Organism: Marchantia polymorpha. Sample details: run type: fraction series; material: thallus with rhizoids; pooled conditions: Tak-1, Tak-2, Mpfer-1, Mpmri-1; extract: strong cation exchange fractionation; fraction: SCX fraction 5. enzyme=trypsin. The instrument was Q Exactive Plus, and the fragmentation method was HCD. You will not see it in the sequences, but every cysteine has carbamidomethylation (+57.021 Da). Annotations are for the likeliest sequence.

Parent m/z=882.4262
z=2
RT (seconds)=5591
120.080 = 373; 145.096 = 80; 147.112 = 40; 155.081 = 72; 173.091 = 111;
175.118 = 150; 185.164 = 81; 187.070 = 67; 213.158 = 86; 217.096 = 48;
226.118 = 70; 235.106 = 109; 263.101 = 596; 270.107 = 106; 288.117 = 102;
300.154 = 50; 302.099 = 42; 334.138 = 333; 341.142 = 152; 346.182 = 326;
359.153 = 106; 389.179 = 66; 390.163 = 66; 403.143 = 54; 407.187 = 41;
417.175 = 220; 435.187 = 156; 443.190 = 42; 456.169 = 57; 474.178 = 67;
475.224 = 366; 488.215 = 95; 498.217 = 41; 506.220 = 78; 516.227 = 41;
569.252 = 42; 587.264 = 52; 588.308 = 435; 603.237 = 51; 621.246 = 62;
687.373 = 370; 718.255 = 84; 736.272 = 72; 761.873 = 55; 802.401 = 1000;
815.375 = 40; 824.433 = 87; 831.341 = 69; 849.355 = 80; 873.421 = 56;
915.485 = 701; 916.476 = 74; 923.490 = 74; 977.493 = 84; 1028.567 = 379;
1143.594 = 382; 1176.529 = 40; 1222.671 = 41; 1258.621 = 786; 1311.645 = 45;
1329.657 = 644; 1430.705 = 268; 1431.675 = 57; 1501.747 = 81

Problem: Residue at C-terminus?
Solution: Arginine, i.e. R.

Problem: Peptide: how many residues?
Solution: Residues: 16.

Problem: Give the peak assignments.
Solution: 120.080 is imm(F), 145.096 is int(AT-CO), 155.081 is int(AT-H2O), 173.091 is int(AT), 175.118 is y1, 185.164 is int(VI-CO), 187.070 is int(DA), 213.158 is int(VI), 235.106 is a2, 263.101 is b2, 270.107 is int(DAT-H2O), 288.117 is int(DAT), 300.154 is int(IEG), 302.099 is int(ADD), 334.138 is b3, 346.182 is y3, 359.153 is int(DATA), 403.143 is int(TADD), 417.175 is b4-H2O, 435.187 is b4, 475.224 is y4, 488.215 is b5-H2O, 506.220 is b5, 588.308 is y5, 603.237 is b6-H2O, 621.246 is b6, 687.373 is y6, 736.272 is b7, 802.401 is y7, 831.341 is b8-H2O, 849.355 is b8, 873.421 is parent-H2O 2+, 915.485 is y8, 1028.567 is y9, 1143.594 is y10, 1176.529 is b11, 1258.621 is y11, 1311.645 is y12-H2O, 1329.657 is y12, 1430.705 is y13, 1501.747 is y14

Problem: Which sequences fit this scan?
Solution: {"FDATADDLIDVIEGNR": "very high, 99%"}